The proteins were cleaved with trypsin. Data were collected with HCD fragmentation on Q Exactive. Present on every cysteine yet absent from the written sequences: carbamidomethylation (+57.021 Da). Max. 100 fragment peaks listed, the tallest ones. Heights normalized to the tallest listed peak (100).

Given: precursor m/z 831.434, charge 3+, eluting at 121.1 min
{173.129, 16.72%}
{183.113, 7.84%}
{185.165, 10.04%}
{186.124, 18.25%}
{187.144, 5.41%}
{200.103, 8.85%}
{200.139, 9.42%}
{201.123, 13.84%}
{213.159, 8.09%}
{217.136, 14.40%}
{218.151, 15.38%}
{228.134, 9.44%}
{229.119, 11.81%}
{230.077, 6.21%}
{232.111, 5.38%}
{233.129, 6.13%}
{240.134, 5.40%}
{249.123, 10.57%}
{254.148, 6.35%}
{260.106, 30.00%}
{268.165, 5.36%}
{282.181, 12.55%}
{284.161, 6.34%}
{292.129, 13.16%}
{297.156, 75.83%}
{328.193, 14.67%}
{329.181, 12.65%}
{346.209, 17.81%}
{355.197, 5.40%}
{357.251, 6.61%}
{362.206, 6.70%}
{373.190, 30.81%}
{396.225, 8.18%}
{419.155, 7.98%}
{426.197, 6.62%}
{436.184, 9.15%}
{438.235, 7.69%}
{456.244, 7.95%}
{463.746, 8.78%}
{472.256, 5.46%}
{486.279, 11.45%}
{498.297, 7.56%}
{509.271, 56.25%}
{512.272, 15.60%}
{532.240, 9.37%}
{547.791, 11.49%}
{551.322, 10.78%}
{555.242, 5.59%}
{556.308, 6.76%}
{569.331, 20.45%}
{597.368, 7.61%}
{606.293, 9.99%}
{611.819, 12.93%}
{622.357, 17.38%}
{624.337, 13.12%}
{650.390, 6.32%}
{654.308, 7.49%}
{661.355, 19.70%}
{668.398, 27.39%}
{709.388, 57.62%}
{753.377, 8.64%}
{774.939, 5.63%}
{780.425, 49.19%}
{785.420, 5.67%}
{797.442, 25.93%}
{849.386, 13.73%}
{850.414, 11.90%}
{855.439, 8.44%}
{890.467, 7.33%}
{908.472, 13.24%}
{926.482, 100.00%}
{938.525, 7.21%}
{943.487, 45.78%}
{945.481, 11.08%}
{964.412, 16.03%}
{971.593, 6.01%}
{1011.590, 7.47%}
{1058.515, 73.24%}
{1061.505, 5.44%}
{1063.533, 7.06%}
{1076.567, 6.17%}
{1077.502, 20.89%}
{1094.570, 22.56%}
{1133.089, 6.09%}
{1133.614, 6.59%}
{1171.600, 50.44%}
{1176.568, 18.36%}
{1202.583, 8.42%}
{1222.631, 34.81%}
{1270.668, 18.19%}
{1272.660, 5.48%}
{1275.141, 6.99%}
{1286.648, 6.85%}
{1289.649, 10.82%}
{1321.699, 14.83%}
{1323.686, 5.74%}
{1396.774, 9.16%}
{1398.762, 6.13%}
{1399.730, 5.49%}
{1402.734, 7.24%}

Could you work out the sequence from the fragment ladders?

Precursor m/z 831.434, charge 3+, neutral mass 2491.280 Da.

y series from the C-terminal end, starting value H2O + H+ (19.018):
y2 218.151: +199.133 = a mass that would fit A + K
y3 346.209: +128.058 = Q
y4 509.271: +163.062 = Y
y5 622.357: +113.086 = L/I
y6 709.388: +87.031 = S
y7 780.425: +71.037 = A
y8 943.487: +163.062 = Y
y9 1058.515: +115.028 = D
y10 1171.600: +113.085 = L/I
y11 1270.668: +99.068 = V
Step from the final y ion to the whole peptide (MH+): 1221.62 = an open gap

The b ions, taken from the N-terminus, build up from a proton (1.007):
b 268.165: +267.158 = an open gap
b 355.197: +87.032 = S
b 456.244: +101.047 = T
b 569.331: +113.087 = L/I
b 668.398: +99.067 = V
b 797.442: +129.044 = E
b 926.482: +129.040 = E
b 1094.570: +168.088 = a mass that would fit A + P
b 1222.631: +128.061 = Q
b 1321.699: +99.068 = V

From these steps alone: <267.158>STLVEE<168.088>QVLDYASLYQ<199.133>. Mass does not tell L from I, so L stands for either.

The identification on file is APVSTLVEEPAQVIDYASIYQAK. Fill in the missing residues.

267.158: APV, 267.158 by calculation
168.088: PA, 168.090 by calculation
199.133: AK, 199.132 by calculation
The whole peptide comes to 2491.285 Da, against 2491.280 measured.

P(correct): 0.98
Peaks accounted for: 185.165 = int. LV-CO, 200.103 = int. AQ, 200.139 = y2-H2O, 201.123 = y2-NH3, 213.159 = int. LV, 218.151 = y2, 228.134 = int. QV, 229.119 = int. VE, 268.165 = b3, 284.161 = int. PVS, 292.129 = int. YQ, 297.156 = int. PAQ, 329.181 = y3-NH3, 346.209 = y3, 355.197 = b4, 396.225 = int. PAQV, 426.197 = int. EPAQ, 438.235 = b5-H2O, 456.244 = b5, 509.271 = y4, 551.322 = b6-H2O, 569.331 = b6, 622.357 = y5, 624.337 = int. PAQVID, 650.390 = b7-H2O, 668.398 = b7, 709.388 = y6, 780.425 = y7, 797.442 = b8, 908.472 = b9-H2O, 926.482 = b9, 943.487 = y8, 1058.515 = y9, 1076.567 = b11-H2O, 1094.570 = b11, 1171.600 = y10, 1222.631 = b12, 1270.668 = y11, 1321.699 = b13